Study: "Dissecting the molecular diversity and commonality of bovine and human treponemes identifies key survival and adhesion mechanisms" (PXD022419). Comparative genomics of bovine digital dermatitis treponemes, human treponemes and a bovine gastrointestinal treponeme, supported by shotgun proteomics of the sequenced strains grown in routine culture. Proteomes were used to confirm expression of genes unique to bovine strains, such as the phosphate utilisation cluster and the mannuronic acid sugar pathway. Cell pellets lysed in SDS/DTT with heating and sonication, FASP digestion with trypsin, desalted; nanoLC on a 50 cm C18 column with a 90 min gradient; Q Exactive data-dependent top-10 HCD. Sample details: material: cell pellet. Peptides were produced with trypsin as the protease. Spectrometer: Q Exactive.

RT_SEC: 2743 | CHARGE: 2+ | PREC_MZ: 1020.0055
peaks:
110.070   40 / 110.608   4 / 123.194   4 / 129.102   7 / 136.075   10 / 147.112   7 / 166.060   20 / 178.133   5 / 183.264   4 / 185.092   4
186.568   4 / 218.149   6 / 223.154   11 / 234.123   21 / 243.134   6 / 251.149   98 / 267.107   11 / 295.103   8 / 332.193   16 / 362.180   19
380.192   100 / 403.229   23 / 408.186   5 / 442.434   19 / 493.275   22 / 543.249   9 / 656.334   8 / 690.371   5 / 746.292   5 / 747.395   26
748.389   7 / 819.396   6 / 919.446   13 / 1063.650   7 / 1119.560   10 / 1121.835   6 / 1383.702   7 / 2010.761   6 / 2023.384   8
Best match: LHELYYTTVGN[Deamidated]GTSVANAK
Certainty: 0.98
Close rivals: none close
Chemical formula: C90H139N23O31; Calculated mass: 2038.0007 Da; Precursor mass error: -2.1 ppm; Backbone bonds with an ion: 13 of 18; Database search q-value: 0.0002; Source protein: Glycine/betaine/sarcosine/D-proline reductase family selenoprotein B (HMPREF9195_00486, A0AA87TFR0); Position in protein: 304-322; Order not fixed by the main ion series: L1-H2, T8-V9, G10-N11, T13-V15
Explained peaks: 380.192 -> b(3)+, 251.149 -> b(2)+, 110.070 -> Imm-H, 747.395 -> y(8)+, 403.229 -> y(4)+, 493.275 -> b(4)+, 362.180 -> b(3)-H2O+, 332.193 -> y(3)+, 919.446 -> y(10)+, 223.154 -> a(2)+, 267.107 -> int(HE), 1119.560 -> y(12)+, 136.075 -> Imm-Y, 656.334 -> b(5)+, 147.112 -> y(1)+, 129.102 -> y(1)-H2O+, 819.396 -> b(6)+, 243.134 -> int(EL), 218.149 -> y(2)+, 690.371 -> y(7)+